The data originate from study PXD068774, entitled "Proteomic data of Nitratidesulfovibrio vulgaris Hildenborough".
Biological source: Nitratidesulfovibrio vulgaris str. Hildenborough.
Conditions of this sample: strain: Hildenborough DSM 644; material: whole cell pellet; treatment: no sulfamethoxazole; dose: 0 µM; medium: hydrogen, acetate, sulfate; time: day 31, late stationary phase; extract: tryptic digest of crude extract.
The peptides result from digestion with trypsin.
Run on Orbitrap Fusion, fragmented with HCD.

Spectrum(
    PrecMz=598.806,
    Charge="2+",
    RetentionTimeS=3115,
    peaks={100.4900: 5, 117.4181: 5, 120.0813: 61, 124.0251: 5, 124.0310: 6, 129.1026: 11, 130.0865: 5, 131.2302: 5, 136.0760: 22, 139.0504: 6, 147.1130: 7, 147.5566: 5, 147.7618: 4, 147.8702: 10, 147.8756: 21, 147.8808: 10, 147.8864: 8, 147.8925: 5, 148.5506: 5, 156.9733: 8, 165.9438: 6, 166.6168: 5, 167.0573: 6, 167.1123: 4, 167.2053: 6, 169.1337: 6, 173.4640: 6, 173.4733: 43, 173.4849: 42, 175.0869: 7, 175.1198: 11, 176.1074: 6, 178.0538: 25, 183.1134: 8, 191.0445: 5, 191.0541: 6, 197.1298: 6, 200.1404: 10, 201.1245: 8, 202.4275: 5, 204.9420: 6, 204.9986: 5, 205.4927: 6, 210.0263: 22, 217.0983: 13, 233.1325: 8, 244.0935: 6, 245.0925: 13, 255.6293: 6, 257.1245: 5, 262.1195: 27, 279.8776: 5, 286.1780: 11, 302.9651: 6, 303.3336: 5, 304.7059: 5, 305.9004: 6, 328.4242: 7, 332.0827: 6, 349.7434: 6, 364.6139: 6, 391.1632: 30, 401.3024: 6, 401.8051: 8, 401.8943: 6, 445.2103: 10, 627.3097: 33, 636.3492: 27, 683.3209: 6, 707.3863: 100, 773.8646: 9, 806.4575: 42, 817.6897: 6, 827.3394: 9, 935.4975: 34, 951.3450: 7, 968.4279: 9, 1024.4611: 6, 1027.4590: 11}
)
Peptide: FNEVAQGLYR
Assignment confidence: confident
Runners-up: none in contention
Modifications: none; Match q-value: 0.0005; From protein: Valine--tRNA ligase (valS, Q72E47); Position in protein: 631-640; Organism: Nitratidesulfovibrio vulgaris; Order not fixed by the main ion series: F1-N2, Q6-Y9
Interpreted peaks: y1 = 175.1198, y5 = 636.3492, y6 = 707.3863, y7 = 806.4575, y8 = 935.4975, b2 = 262.1195, b3 = 391.1632, b2-NH3 = 245.0925, internal AQG = 257.1245, imm F = 120.0813, imm Y = 136.0760